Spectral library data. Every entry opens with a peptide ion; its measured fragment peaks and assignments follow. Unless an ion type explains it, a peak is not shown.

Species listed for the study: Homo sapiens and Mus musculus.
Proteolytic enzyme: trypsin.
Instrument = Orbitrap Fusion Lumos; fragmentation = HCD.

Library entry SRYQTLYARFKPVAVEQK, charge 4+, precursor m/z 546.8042
147.1127	13	y1
257.1610	11	y2-H2O
258.1450	22	y2-NH3
275.1715	22	y2
318.6588	12	b5^2+
385.7242	32	y7^2+
386.2029	14	y3-H2O
404.2140	13	y3
503.2822	21	y4
504.6091	19	b12^3+
535.2623	17	b4
537.6324	14	b13^3+
537.9658	16	b13^3+ isotope
542.5496	23	prec-NH3^4+
542.7990	25	prec-NH3^4+ isotope
574.3193	83	y5
618.2990	13	b5-H2O
636.3097	49	b5
636.8742	10	y11^2+
673.3878	18	y6
707.8828	100	b11^2+
718.4061	46	y12^2+
749.3943	20	b6
770.4413	19	y7
805.9435	12	b13^2+
841.4623	12	b14^2+
841.9637	14	b14^2+ isotope
Estimated confidence: confident, 99%

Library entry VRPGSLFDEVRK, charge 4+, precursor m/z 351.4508
147.1129	6	y1
235.1079	10	internal FD-CO
239.1505	73	b2-NH3
242.1138	8	internal PGS
245.0770	7	internal DE
256.1772	27	b2
257.1611	17	y4-H2O^2+
263.1030	12	internal FD
286.1877	6	y2-NH3
303.2142	10	y2
311.1829	7	internal RPG
323.6799	19	y5^2+
385.2200	7	internal EVR
397.2141	33	y6^2+
402.2826	39	y3
410.2513	23	b4
469.2885	24	a5
479.2728	25	b5-H2O
497.2832	46	b5
513.3147	9	y4-H2O
531.3252	50	y4
582.3724	9	a6
610.3672	7	b6
628.3401	8	y5-H2O
646.3517	100	y5
793.4194	34	y6
Estimated confidence: confident, 99%